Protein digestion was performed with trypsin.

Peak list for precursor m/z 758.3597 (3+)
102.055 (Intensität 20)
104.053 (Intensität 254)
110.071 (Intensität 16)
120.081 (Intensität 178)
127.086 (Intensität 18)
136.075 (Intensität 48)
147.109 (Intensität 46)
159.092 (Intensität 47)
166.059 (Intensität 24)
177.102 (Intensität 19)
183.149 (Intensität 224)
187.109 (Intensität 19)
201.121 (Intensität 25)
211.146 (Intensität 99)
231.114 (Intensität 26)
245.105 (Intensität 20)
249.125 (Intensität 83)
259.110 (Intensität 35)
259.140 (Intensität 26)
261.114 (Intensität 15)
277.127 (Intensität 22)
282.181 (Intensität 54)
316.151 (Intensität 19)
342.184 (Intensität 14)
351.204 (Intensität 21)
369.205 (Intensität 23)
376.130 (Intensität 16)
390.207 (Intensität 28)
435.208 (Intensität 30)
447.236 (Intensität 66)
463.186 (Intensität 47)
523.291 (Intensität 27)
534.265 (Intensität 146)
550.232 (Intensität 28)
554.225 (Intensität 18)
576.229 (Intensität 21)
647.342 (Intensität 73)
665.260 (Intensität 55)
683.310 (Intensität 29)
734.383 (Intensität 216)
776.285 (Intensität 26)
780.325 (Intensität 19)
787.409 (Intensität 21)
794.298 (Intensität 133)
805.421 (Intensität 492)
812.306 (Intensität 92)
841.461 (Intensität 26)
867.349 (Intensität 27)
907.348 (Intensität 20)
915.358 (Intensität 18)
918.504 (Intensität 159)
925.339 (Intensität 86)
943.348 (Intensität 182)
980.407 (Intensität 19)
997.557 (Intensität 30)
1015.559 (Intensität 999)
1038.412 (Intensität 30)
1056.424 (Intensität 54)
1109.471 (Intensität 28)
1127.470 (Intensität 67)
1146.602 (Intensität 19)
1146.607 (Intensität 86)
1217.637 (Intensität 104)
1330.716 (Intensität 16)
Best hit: EFGFSDEMIAMPIASLSGGWK
Conf.: almost certain
Not ruled out: none
Monoisotopic mass: 2272.0544 Da; Precursor error: +1.2 ppm; Explained intensity: 84%; Backbone bonds with an ion: 12 of 20; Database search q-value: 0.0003
Matched peaks: 1015.559 y10, 805.421 y8, 104.053 Imm-M, 183.149 internal PI-CO, 734.383 y7, 943.348 b8, 120.081 Imm-F, 918.504 y9, 534.265 y5, 794.298 b7-H2O, 1217.637 y12, 211.146 internal PI, 812.306 b7, 925.339 b8-H2O, 249.125 a2, 647.342 y6, 1127.470 b10, 447.236 y4, 665.260 b6-H2O, 1056.424 b9, 282.181 internal PIA, 159.092 Imm-W, 259.110 b2-H2O, 1038.412 b9-H2O, 997.557 y10-H2O, 550.232 b5-H2O, 1109.471 b10-H2O, 390.207 y3, 787.409 y8-H2O, 102.055 a1, 1146.602 y11, 915.358 a8, 1330.716 y13, 342.184 internal MPI